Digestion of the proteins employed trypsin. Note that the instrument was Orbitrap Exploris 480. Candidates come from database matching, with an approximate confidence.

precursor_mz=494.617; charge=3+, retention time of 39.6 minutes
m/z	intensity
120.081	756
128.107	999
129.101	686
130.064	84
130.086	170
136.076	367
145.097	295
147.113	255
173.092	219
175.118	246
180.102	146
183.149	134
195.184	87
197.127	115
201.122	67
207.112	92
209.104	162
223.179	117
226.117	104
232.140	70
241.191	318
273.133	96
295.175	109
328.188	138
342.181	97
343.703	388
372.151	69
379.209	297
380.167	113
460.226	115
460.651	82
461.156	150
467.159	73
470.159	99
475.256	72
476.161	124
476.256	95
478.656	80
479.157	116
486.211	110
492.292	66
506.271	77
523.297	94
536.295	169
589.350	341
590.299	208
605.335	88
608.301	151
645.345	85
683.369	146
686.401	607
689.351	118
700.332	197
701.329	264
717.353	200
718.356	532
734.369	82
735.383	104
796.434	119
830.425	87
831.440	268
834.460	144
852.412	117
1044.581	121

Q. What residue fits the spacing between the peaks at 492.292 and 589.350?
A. Observed difference: 97.058. Matching residue: proline (P). Residue mass: 97.053.

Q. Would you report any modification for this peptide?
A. No, none.

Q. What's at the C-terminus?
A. Arginine [R].

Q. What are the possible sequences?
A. VKGNHFIPPFVAR
Confidence: 0.99
Runners-up: none

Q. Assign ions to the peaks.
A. immonium F (120.081); y(6) (686.401); y(6) 2+ (343.703); y(5) (589.350); y(1) (175.118); b(5) (536.295); b(6) (683.369); b(7) (796.434); y(5) 2+ (295.175); b(6) 2+ (342.181); y(4) (492.292)

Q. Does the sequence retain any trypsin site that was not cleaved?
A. 1 altogether: after K2.

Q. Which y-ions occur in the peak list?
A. y1, y4, y5 and y6.

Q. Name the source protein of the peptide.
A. Coagulation factor VIII, procoagulant component (A0A8C4EWY5), residues 1182 to 1194; number of other genes with the same peptide: 2.